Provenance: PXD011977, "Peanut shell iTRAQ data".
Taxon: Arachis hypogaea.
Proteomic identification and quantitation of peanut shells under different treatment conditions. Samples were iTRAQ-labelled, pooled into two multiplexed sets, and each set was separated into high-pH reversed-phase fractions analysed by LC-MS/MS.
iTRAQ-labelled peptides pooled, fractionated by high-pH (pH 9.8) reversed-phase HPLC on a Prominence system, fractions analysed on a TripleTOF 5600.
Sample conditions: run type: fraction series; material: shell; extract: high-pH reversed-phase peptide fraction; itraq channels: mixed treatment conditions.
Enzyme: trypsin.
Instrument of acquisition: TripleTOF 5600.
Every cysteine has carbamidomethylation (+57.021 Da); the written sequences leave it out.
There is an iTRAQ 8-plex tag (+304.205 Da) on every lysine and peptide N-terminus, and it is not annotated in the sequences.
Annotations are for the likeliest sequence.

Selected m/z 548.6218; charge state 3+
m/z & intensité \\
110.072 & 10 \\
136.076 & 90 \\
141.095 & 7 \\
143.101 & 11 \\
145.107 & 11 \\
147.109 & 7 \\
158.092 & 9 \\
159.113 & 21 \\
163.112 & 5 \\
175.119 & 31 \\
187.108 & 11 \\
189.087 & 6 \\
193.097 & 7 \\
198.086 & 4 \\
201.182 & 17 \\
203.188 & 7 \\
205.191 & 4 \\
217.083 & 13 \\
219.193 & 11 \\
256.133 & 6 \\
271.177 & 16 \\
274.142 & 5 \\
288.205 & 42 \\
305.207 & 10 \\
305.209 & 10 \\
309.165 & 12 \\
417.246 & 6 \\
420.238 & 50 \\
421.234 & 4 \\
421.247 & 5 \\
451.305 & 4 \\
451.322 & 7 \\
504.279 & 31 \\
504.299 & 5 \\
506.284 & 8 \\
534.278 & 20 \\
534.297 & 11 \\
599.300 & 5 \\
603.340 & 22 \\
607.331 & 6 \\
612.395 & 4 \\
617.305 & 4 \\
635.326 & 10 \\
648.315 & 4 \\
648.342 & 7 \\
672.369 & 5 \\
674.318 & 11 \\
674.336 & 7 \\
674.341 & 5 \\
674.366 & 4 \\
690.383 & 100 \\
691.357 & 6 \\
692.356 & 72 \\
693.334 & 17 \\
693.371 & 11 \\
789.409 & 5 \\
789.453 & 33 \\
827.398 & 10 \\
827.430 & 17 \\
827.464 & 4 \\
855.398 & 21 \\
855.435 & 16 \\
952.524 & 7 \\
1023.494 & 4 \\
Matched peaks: 175.12: y1 +R | 288.21: y2 +L | 417.25: y3 +E | 504.28: y4 +S | 603.34: y5 +V | 690.38: y6 +S | 789.45: y7 +V | 952.52: y8 +Y | 420.24: b1 +D | 534.28: b2 +N | 635.33: b3 +T | 692.36: b4 +G | 158.09: y1-NH3 | 271.18: y2-NH3 | 672.37: y6-H2O | 674.34: b4-H2O | 1023.49: b7-H2O | 506.28: a2 | 607.33: a3 | 159.11: internal VS-CO | 187.11: internal VS | 189.09: internal SE-CO | 217.08: internal SE | 274.14: internal SVS | 136.08: Imm-Y
Peptide: DNTGYVSVSELR
Estimated confidence: firm, 99%
Modifications: only the fixed ones; Elemental formula: C63[13C]7H114N19[15N]O25; Precursor error: -2.0 ppm; Share of listed intensity explained: 66%; Bonds covered: 11 of 11; Protein: EF-hand domain-containing protein (Ahy_A05g025851, A0A444Z8W2); Protein positions: 94-105